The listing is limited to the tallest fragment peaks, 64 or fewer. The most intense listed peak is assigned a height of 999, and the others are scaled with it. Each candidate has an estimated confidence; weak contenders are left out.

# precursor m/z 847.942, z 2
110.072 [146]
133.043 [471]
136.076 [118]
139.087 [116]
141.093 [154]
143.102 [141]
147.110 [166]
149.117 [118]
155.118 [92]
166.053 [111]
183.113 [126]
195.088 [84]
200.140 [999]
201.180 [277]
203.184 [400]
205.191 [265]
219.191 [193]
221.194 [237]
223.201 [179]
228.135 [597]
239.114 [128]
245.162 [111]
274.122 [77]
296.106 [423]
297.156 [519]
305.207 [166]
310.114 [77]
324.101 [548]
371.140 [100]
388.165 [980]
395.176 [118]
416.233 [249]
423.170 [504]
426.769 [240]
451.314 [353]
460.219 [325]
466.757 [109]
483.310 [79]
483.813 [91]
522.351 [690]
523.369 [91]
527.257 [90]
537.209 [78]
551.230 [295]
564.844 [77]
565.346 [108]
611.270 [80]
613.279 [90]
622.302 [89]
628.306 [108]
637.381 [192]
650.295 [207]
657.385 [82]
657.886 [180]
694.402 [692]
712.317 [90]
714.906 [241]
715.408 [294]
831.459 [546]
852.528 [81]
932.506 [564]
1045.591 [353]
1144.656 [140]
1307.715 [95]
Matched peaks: imm H 110.072 | imm C(cam) 133.043 | imm Y 136.076 | int(HG) 195.088 | a2 200.140 | b2 228.135 | int(TH) 239.114 | int(IC[Carbamidomethyl]) 274.122 | int(C[Carbamidomethyl]Y-CO) 296.106 | int(HGD) 310.114 | int(C[Carbamidomethyl]Y) 324.101 | b3-NH3 371.140 | b3 388.165 | int(C[Carbamidomethyl]YV) 423.170 | y1 451.314 | y6++ 466.757 | y2 522.351 | b4 551.230 | a5 622.302 | y3 637.381 | b5 650.295 | y4 694.402 | y5 831.459 | y6 932.506 | y7 1045.591 | y8 1144.656 | y9 1307.715
Candidate sequences: {"NIC[Carbamidomethyl]YVITHGDAK[iTRAQ8plex]": 0.99}
Mods: carbamidomethylation on C3 and an iTRAQ 8-plex tag on K12
Bond coverage: 10 of 11
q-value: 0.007
Neutral mass: 1693.869 Da
Order not shown by the fragments: N1-I2

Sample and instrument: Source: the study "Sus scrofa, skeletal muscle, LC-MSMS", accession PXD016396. Sample: Sus scrofa domesticus. Sample conditions: run type: fraction series; strain: Duroc x Landrace x Large White crossbred; material: longissimus dorsi skeletal muscle; multiplexed diets: control (1.31% lysine), lysine deficiency (0.83% lysine), lysine rescue, pooled reference; fraction: 14. enzyme=trypsin. Fragmentation: HCD; instrument: Orbitrap Fusion.